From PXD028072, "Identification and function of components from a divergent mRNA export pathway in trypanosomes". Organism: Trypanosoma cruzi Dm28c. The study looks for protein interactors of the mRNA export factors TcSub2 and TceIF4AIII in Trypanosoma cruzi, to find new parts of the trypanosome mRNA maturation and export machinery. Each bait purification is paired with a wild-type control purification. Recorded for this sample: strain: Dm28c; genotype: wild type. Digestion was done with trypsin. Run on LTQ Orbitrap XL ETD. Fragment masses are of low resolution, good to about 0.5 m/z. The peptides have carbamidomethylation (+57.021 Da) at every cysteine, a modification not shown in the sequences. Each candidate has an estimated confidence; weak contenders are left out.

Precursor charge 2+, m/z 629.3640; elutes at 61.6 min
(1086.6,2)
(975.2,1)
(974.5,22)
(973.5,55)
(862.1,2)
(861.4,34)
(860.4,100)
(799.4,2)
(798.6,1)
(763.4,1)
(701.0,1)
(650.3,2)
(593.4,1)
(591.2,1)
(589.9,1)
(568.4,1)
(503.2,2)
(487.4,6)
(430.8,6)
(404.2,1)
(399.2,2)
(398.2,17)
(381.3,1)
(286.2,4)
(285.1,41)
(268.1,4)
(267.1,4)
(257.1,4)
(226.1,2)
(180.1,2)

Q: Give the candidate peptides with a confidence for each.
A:
1. NGIIPLFVEGAK [0.99]

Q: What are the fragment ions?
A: 860.4 (y8+); 973.5 (y9+); 285.1 (b3+); 861.4 (y8+ isotope); 974.5 (y9+ isotope); 398.2 (b4+); 430.8 (y8++); 487.4 (y9++); 267.1 (b3-H2O+); 503.2 (y5+); 650.3 (y6+); 1086.6 (y10+); 399.2 (b4+ isotope); 404.2 (y4+)

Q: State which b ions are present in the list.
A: b3 and b4.

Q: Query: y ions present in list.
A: y4, y5, y6, y8, y9 and y10.

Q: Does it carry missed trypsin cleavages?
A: Missed cleavages: none.